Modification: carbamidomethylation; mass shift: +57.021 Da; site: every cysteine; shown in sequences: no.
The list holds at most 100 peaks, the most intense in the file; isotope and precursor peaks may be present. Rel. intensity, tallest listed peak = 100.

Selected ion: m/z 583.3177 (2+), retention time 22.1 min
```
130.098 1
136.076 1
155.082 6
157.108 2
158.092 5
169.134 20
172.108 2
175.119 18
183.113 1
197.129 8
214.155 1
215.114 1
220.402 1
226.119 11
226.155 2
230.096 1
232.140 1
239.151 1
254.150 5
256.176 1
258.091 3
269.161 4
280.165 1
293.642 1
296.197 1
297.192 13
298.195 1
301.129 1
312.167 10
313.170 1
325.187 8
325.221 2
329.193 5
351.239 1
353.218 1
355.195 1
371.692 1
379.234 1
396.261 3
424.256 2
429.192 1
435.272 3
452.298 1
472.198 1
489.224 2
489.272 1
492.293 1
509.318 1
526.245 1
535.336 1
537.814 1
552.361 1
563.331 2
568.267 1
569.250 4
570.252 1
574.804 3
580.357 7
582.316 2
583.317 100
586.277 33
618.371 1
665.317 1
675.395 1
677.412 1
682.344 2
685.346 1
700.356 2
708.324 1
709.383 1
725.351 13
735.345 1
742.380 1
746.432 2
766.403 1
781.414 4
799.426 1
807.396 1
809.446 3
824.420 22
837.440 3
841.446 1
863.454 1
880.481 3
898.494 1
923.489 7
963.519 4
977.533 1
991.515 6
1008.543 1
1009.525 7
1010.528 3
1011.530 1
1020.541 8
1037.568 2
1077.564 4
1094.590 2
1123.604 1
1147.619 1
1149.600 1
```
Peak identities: 175.119: y1 | 232.140: y2 | 329.193: y3 | 489.224: y4 | 586.277: y5 | 293.642: y5^2+ | 742.380: y6 | 371.692: y6^2+ | 841.446: y7 | 1037.568: y9 | 1094.590: y10 | 226.119: b3 | 325.187: b4 | 424.256: b5 | 580.357: b6 | 677.412: b7 | 837.440: b8 | 991.515: b10 | 157.108: y1-H2O | 158.092: y1-NH3 | 215.114: y2-NH3 | 312.167: y3-NH3 | 472.198: y4-NH3 | 569.250: y5-NH3 | 725.351: y6-NH3 | 824.420: y7-NH3 | 923.489: y8-NH3 | 1020.541: y9-NH3 | 1077.564: y10-NH3 | 563.331: b6-NH3 | 297.192: a4 | 396.261: a5 | 552.361: a6 | 809.446: a8 | 963.519: a10 | 574.804: precursor-NH3^2+ | 583.317: precursor^2+ | 155.082: int(GP) | 169.134: int(PV-CO) | 197.129: int(PV) | 230.096: int(PC-CO) | 254.150: int(GPV) | 256.176: int(VR) | 258.091: int(PC) | 296.197: int(PVV) | 353.218: int(GPVV) | 452.298: int(PVVR) | 709.383: int(PVVRPC) | 298.195: a4 13C | 313.170: y3-NH3 13C | 570.252: y5-NH3 13C
Matches:
- AGPVVRPCPGR (very high, 99%)
Calculated mass: 1164.6186 Da
Mass error: +1.9 ppm
Intensity explained: 84%
Bond coverage: 10 of 10
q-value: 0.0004
From protein: Alpha-2-HS-glycoprotein (AHSG, A0A5F5Q0V8)
Protein's organism: Equus caballus
Measured neutral mass: 1164.621 Da
Specificity: one end was not made by the enzyme
Order not fixed by the main ion series: none

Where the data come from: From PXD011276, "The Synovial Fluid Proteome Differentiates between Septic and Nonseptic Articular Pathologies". organism=Equus caballus. The digest was prepared with trypsin. What were the spectra measured on? Q Exactive.